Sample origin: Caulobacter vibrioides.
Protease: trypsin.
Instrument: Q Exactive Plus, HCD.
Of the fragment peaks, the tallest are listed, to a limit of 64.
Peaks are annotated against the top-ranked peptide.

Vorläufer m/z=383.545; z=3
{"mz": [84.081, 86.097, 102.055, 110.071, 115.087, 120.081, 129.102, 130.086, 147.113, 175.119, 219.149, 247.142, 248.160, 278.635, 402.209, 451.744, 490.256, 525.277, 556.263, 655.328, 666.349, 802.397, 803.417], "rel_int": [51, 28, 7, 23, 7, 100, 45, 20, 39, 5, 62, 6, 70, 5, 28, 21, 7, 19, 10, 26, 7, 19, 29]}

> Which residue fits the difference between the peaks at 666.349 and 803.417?
The observed gap, 137.068, agrees with the residue mass of histidine (H), 137.059.

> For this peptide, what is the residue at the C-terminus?
The residue is lysine (K).

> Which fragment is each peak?
ion	m/z
y1	147.113
y2	248.160
y5	666.349
y6	803.417
y6^2	402.209
y7^2	451.744
y8^2	525.277
b2	247.142
y1-H2O	129.102
y1-NH3	130.086
a2	219.149
internal HRFD	556.263
immonium K-NH3	84.081
immonium H	110.071
immonium F	120.081

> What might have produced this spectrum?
{"VFVHRFDTK": 0.99}

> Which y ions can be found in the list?
y1, y2, y5, y6, y7 and y8.

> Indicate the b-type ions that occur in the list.
b2.

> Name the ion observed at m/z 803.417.
m/z 803.417 is y6: the last 6 residues (HRFDTK), charge 1+.

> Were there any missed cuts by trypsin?
The number of missed sites is 1: after R5.